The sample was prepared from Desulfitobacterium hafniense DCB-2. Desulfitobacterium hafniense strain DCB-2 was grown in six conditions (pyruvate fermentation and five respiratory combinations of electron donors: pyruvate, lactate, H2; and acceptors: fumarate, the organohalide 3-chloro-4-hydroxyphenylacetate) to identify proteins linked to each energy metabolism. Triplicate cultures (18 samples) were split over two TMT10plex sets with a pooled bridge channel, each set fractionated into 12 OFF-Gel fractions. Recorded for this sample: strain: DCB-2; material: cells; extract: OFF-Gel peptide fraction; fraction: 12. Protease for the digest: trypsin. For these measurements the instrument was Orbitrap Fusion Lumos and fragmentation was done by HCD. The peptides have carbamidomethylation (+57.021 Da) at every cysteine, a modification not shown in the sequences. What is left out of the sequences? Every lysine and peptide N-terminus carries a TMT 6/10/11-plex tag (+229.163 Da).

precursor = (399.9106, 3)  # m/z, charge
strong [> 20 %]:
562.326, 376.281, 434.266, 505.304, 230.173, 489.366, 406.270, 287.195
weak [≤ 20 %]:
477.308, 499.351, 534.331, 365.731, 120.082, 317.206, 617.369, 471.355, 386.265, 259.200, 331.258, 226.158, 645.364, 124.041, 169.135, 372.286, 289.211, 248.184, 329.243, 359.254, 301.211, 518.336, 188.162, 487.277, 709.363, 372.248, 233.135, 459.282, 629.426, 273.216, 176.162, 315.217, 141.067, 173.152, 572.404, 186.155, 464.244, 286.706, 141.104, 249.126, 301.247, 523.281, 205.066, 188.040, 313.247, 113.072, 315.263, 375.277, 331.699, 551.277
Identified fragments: {"y_1 +K": 376.281, "y_2 +I": 489.366, "b_1 +G": 287.195, "b_2 +F": 434.266, "b_3 +A": 505.304, "b_4 +G": 562.326, "b_5 +M(ox)": 709.363, "y_1-NH3": 359.254, "y_2-H2O": 471.355, "y_3-CH4SO": 572.404, "y_4-CH4SO": 629.426, "b_5-CH4SO": 645.364, "a_1": 259.200, "a_2": 406.270, "a_3": 477.308, "a_4": 534.331, "internal GM(ox)": 205.066, "imm F": 120.082, "tag ion": 230.173}
Assignment: GFAGM(ox)IK - 99%
Molecular formula: C49[13C]8H94N10[15N]2O13S | Calculated mass: 1196.6993 Da | Precursor error: +8.9 ppm | Intensity explained: 80% | Protein: Large ribosomal subunit protein uL3 (rplC, Q250N2) | Taxon: Desulfitobacterium hafniense | Measured neutral mass: 1196.710 Da | Residues whose order the peaks leave open: none